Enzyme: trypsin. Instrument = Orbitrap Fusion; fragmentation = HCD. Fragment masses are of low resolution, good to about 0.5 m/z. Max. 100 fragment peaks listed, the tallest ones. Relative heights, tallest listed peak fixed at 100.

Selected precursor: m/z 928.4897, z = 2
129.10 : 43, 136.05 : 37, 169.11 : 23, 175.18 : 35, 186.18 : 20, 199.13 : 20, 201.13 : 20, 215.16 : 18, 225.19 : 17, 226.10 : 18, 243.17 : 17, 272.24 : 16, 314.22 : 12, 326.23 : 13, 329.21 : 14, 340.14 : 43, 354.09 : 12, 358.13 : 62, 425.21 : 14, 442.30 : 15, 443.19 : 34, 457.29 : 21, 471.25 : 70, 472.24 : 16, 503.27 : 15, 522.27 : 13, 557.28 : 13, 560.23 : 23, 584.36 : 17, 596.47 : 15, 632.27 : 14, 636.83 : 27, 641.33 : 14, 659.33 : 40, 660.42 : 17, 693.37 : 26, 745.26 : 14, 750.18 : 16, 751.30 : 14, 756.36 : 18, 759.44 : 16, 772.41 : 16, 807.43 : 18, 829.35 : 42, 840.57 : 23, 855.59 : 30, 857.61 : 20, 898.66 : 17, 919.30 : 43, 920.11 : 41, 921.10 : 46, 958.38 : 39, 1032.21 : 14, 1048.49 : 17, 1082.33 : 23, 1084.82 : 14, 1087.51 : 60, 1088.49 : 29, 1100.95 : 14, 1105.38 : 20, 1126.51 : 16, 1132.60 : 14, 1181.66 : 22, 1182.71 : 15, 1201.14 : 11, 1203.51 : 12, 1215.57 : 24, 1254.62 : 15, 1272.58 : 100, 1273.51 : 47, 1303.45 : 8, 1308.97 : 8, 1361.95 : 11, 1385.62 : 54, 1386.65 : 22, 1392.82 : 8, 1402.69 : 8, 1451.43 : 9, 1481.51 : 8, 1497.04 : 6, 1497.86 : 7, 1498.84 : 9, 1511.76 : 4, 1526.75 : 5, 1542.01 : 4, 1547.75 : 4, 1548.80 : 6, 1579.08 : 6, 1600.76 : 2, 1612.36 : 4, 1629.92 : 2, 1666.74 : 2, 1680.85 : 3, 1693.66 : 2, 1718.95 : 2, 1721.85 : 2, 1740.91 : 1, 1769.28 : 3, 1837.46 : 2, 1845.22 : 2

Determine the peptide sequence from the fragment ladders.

For precursor m/z 928.4897 and charge 2+: neutral mass 1854.965 Da.

y ladder (C-terminus first), start = water + proton (19.018):
y1 175.18: +156.16 = R
y? 659.33: +484.15 = an unread stretch
y? 772.41: +113.08 = L/I
y? 829.35: +56.94 = G
y? 958.38: +129.03 = E
y? 1087.51: +129.13 = E
y? 1215.57: +128.06 = K/Q
y? 1272.58: +57.01 = G
y? 1385.62: +113.04 = L/I
y? 1498.84: +113.22 = L/I
MH+ exceeds the last y ion by 357.13, corresponding to an unread stretch

We read the b series from the N-terminus, starting from a proton (1.007):
b2 243.17: +242.16 = tentatively E + L/I, or K/Q + N, order unknown
b3 358.13: +114.96 = D
b4 471.25: +113.12 = L/I
b5 584.36: +113.11 = L/I
b6 641.33: +56.97 = G
b? 1254.62: +613.29 = an unread stretch

Joining the ladders at b 1254.62 and y 659.33: 56.97 = G
Joining the ladders at b 1254.62 and y 175.18: 427.18 = an unread stretch

Reading, N- to C-terminus: (242.16 Da)DLLG(K/Q)EEGLG(427.18 Da)R (unresolved stretches are given as masses). Leu and Ile weigh the same, so both are written L.

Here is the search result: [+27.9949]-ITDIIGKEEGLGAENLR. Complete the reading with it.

Gap 242.16 -> [+27.9949]-IT (242.127)
Gap 427.18 -> AENL (427.207)
Its calculated mass is 1854.969 Da, and the precursor gives 1854.965.

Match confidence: very likely, 90%
Interpreted peaks: 175.18 -> y1, 215.16 -> a2, 225.19 -> b2-H2O, 226.10 -> b2-NH3, 243.17 -> b2, 340.14 -> b3-H2O, 358.13 -> b3, 443.19 -> a4, 471.25 -> b4, 472.24 -> b4 isotope, 584.36 -> b5, 636.83 -> y12(2+), 641.33 -> b6, 659.33 -> y6, 660.42 -> y6 isotope, 693.37 -> y13(2+), 772.41 -> y7, 807.43 -> y15(2+), 829.35 -> y8, 919.30 -> p-H2O(2+), 958.38 -> y9, 1087.51 -> y10, 1088.49 -> y10 isotope, 1215.57 -> y11, 1254.62 -> b12, 1272.58 -> y12, 1273.51 -> y12 isotope, 1385.62 -> y13, 1386.65 -> y13 isotope, 1498.84 -> y14